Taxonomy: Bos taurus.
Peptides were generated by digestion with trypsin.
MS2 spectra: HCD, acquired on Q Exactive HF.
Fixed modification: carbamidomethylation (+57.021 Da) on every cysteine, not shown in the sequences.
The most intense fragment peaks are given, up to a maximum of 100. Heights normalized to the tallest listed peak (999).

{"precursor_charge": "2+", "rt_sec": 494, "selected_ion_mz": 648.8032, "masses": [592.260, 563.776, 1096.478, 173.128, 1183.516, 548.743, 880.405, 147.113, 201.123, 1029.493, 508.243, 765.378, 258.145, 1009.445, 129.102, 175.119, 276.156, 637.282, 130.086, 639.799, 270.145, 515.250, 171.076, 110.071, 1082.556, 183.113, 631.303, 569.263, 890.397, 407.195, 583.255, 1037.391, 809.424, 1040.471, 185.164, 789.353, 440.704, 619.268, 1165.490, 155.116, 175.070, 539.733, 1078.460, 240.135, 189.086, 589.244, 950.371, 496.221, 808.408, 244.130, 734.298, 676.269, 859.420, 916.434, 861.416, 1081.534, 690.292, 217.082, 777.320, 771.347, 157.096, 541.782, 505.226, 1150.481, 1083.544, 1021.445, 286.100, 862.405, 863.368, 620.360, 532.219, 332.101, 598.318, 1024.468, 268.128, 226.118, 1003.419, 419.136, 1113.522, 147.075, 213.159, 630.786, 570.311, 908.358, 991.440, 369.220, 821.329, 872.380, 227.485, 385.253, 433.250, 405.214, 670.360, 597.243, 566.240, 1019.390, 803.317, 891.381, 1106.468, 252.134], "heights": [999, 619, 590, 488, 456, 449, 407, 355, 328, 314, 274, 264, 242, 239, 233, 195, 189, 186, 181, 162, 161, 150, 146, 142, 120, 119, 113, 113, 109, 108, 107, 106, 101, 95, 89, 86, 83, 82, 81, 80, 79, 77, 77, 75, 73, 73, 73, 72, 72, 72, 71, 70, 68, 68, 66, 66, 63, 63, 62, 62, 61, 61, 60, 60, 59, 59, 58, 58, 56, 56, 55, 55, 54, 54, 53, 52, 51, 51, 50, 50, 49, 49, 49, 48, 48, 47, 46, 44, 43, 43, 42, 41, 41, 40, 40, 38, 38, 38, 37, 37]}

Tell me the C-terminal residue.
K (lysine).

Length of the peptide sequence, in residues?
The peptide is 11 residues long.

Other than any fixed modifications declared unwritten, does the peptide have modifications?
None to report.

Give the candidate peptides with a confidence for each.
LSSEDKETMEK (very strong, 99%)

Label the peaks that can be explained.
147.113: y1
276.156: y2
407.195: y3
508.243: y4
637.282: y5
765.378: y6
880.405: y7
440.704: y7++
1009.445: y8
505.226: y8++
1096.478: y9
548.743: y9++
1183.516: y10
592.260: y10++
201.123: b2
532.219: b5
789.353: b7
890.397: b8
1021.445: b9
1150.481: b10
129.102: y1-H2O
130.086: y1-NH3
258.145: y2-H2O
619.268: y5-H2O
862.405: y7-H2O
863.368: y7-NH3
991.440: y8-H2O
496.221: y8-H2O++
1078.460: y9-H2O
539.733: y9-H2O++
1165.490: y10-H2O
583.255: y10-H2O++
183.113: b2-H2O
270.145: b3-H2O
771.347: b7-H2O
173.128: a2
639.799: parent-H2O++
147.075: internal-SS-CO
175.070: internal-SS
189.086: internal-SE-CO
217.082: internal-SE
244.130: internal-DK

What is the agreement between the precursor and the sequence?
The deviation from the calculated m/z of 648.8030 is +0.3 ppm.

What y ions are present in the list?
y1, y2, y3, y4, y5, y6, y7, y8, y9 and y10.

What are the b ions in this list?
b2, b5, b7, b8, b9 and b10.